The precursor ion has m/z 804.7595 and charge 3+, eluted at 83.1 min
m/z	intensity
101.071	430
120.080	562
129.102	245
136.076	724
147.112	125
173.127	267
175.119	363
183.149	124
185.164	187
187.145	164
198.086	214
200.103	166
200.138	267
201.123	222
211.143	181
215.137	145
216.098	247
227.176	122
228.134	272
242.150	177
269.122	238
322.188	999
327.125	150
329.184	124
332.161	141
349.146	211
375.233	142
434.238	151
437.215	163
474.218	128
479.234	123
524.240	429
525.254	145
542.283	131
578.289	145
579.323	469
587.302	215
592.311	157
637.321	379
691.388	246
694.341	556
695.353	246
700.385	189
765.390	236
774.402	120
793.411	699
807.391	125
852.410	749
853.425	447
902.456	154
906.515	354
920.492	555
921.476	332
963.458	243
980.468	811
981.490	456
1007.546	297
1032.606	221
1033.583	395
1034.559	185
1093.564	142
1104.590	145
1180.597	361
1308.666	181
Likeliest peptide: LPYAFVTQIAQSIQSQLSDFR (0.99)
Modified residues: none; Molecular formula: C110H170N28O33; Calculated monoisotopic mass: 2411.2485 Da; Matched intensity: 56%; Bond coverage: 16 of 20; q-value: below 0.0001
Annotation: 175.119 is y1 | 322.188 is y2 | 437.215 is y3 | 524.240 is y4 | 637.321 is y5 | 765.390 is y6 | 852.410 is y7 | 980.468 is y8 | 1093.564 is y9 | 1180.597 is y10 | 1308.666 is y11 | 211.143 is b2 | 592.311 is b5 | 691.388 is b6 | 920.492 is b8 | 1033.583 is b9 | 1104.590 is b10 | 963.458 is y8-NH3 | 902.456 is y16-NH3++ | 183.149 is a2 | 173.127 is internal-VT-CO | 198.086 is internal-QS-H2O | 200.103 is internal-AQ | 201.123 is internal-VT | 216.098 is internal-QS | 242.150 is internal-QI | 329.184 is internal-VTQ | 332.161 is internal-PYA | 101.071 is immonium Q | 120.080 is immonium F | 136.076 is immonium Y

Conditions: Species sampled: Arabidopsis thaliana. Sample conditions: strain: Col-0; material: seedling nuclei; time: 15-day-old seedlings; medium: MS medium with 1% sucrose; extract: nuclear protein extract. Protease for the digest: trypsin. Recorded on Q Exactive Plus.